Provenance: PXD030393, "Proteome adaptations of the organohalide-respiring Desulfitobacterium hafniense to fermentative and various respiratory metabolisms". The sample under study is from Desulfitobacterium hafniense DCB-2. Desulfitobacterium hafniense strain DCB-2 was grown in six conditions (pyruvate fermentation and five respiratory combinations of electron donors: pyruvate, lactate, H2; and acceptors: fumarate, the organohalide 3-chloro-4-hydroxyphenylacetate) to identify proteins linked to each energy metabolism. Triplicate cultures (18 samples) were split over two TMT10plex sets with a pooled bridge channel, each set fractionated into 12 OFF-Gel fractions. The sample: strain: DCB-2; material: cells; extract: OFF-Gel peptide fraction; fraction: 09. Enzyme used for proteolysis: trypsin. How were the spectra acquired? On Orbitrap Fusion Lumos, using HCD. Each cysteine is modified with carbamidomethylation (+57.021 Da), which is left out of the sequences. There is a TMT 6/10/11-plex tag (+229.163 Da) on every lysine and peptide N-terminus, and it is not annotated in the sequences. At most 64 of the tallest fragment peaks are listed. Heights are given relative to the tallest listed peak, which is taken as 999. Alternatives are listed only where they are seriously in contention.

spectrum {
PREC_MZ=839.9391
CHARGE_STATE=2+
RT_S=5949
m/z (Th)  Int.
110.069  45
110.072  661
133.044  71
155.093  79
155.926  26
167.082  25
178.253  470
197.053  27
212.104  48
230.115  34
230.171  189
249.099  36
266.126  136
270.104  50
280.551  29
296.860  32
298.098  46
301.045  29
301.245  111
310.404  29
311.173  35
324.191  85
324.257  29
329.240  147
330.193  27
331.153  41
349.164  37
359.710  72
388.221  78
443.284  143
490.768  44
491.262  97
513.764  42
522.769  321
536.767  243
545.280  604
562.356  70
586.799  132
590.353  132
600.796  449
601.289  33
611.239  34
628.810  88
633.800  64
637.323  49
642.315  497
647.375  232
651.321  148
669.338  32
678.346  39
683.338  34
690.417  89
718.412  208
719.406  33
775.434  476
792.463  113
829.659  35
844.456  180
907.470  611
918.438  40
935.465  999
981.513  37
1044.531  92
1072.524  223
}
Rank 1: VNFGAGCHQTVLF
Posterior probability: 99%
Mods: only the fixed ones
Formula: C73[13C]4H116N19[15N]O20S
Precursor mass error: +8.1 ppm
Matched intensity: 65%
Cleavages seen: 10 of 12
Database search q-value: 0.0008
Species: Desulfitobacterium hafniense
Peptide ends: one end was not made by the enzyme
Assigned peaks:
  935.465 b7
  110.072 imm. H
  907.470 a7
  642.315 b10-H2O²⁺
  775.434 b6
  600.796 b9²⁺
  536.767 b8²⁺
  647.375 b4
  1072.524 b8
  718.412 b5
  230.171 tag ion
  651.321 b10²⁺
  329.240 b1
  443.284 b2
  266.126 internal-HQ
  590.353 b3
  301.245 a1
  1044.531 a8
  690.417 a5
  133.044 imm. C(cam)
  562.356 a3
  270.104 internal-CH-CO
  212.104 internal-QT-H2O
  298.098 internal-CH
  918.438 b7-NH3
  230.115 internal-QT